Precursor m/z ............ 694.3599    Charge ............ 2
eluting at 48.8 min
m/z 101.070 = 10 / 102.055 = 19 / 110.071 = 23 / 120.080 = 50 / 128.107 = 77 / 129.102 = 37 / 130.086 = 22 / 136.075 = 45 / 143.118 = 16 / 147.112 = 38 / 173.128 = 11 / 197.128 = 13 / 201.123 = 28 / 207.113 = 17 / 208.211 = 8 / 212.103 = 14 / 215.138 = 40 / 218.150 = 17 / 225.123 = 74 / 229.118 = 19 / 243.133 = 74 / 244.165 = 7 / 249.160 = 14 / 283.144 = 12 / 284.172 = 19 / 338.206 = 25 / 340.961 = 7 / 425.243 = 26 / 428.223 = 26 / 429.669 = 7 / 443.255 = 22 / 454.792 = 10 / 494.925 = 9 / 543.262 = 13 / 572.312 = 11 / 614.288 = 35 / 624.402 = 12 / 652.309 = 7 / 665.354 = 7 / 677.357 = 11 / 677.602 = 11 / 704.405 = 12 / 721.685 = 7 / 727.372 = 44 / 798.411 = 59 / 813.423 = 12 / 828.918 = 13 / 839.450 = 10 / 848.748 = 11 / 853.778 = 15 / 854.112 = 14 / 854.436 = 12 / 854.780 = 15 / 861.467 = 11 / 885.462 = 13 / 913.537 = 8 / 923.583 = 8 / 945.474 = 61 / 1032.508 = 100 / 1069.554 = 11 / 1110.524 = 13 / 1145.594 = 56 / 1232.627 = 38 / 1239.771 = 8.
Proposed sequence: (ac)-LSLSFALADGSHK (0.99)
Modified residues: acetylation on the N-terminus; Chemical formula: C62H98N16O20; Calculated monoisotopic mass: 1386.7143 Da; Error: -6.5 ppm; Share of listed intensity explained: 67%; Cleavages seen: 10 of 12; Protein: 2',5'-phosphodiesterase 12 (PDE12, Q6L8Q7); Residues: 49-61
Peak identities: 110.071 immonium H, 120.080 immonium F, 128.107 a1, 129.102 y1-H2O, 130.086 y1-NH3, 147.112 y1, 173.128 internal SL-CO, 201.123 internal SL, 215.138 a2, 225.123 b2-H2O, 243.133 b2, 284.172 y2, 338.206 b3-H2O, 425.243 b4-H2O, 428.223 y4, 443.255 b4, 572.312 b5-H2O, 614.288 y6, 727.372 y7, 798.411 y8, 945.474 y9, 1032.508 y10, 1145.594 y11, 1232.627 y12

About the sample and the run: Sample origin: Homo sapiens. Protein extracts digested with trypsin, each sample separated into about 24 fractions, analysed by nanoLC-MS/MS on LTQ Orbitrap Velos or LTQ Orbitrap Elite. Proteolysis: trypsin. Method used for fragmentation: HCD.